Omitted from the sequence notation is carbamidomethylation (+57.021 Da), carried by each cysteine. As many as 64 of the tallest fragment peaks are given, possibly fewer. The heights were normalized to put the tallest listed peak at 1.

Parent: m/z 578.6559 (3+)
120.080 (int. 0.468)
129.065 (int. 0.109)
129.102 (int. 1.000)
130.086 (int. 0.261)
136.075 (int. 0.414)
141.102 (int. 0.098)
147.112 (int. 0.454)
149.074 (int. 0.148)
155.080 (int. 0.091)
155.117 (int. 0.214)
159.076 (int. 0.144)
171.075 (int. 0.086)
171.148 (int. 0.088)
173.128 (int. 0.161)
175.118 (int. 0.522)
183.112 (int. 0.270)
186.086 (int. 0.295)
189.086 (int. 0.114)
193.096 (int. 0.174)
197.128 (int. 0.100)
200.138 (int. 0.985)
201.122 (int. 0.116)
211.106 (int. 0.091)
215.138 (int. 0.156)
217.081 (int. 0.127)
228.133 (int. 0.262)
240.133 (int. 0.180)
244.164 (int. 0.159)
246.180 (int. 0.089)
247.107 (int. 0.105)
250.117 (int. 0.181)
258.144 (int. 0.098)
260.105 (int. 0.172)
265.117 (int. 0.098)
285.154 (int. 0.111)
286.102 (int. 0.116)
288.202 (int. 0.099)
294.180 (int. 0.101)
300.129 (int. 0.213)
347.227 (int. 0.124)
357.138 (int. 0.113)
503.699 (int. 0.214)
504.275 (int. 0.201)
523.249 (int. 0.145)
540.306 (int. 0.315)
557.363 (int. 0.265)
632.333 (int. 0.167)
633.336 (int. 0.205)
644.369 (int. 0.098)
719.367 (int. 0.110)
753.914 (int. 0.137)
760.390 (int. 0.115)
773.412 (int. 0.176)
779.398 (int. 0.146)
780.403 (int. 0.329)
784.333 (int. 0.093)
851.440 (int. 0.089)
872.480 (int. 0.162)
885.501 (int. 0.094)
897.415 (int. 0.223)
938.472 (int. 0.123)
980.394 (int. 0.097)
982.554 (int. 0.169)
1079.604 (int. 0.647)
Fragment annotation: {"147.112": "y1 +K", "246.180": "y2 +V", "347.227": "y3 +T", "557.363": "y5 +PI", "885.501": "y9", "982.554": "y10 +P", "1079.604": "y11 +P", "540.306": "y11(2+)", "753.914": "y15(2+)", "228.133": "b2 +NL", "129.102": "y1-H2O", "130.086": "y1-NH3", "211.106": "b2-NH3", "200.138": "a2", "285.154": "internal-LNG", "300.129": "internal-NGQ", "523.249": "internal-PPGAAE"}
Sequence: NLNGQKPPGAAEPITVK, confident
Modified residues: none
Calculated monoisotopic mass: 1732.9472 Da
Mass error: -0.8 ppm
Explained intensity: 41%
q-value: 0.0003
Protein: ELAV-like protein (ELAVL1, A0A671VD46)
Position in protein: 199-215

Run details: Sample source (organism): Sparus aurata. The sample: material: skin mucus; treatment: hypoxia. The protease here was trypsin. Instrument = Q Exactive.